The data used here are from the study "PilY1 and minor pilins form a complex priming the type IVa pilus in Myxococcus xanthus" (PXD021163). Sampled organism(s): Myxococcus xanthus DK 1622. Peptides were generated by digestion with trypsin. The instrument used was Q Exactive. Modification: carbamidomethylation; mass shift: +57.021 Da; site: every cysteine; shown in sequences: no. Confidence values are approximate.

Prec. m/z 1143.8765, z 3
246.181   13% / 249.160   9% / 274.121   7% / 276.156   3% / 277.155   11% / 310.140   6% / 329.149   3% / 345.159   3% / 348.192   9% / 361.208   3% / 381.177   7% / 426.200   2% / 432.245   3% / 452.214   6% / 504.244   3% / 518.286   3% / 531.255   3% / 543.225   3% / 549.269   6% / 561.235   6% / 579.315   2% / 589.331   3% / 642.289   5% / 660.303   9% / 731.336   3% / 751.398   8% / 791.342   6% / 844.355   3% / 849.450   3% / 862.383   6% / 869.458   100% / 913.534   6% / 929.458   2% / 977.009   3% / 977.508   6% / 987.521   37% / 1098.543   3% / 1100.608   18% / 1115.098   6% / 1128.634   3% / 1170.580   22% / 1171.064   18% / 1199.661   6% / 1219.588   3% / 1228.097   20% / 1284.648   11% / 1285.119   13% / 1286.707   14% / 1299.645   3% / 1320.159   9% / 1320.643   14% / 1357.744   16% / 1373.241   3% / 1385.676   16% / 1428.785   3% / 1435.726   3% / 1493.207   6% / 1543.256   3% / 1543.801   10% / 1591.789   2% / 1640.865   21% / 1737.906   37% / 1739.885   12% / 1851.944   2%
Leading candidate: AAMATDVMAIN(+0.98)GSGADITFTRPMWAGNVFADVK - 95%
Precursor mass error: -3.7 ppm; Bonds covered: 16 of 32; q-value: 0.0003; Measured neutral mass: 3428.608 Da; Order taken from the database: A1-M3, T5-D6, G12-S13, G14-D16, I17-F19, T20-A25, G26-V28, V32-K33
Peak assignments:
246.181 → y2
274.121 → b3
345.159 → b4
361.208 → y3
432.245 → y4
543.225 → b6-H2O
561.235 → b6
579.315 → y5
642.289 → b7-H2O
660.303 → b7
791.342 → b8
844.355 → b9-H2O
849.450 → y8
862.383 → b9
977.009 → y17(2+)
977.508 → y17(2+)+i
1098.543 → y20(2+)
1170.580 → y22(2+)
1219.588 → y11-H2O
1228.097 → y23(2+)
1284.648 → y24(2+)
1320.159 → y25(2+)
1385.676 → y26(2+)
1543.256 → y29(2+)
1591.789 → y14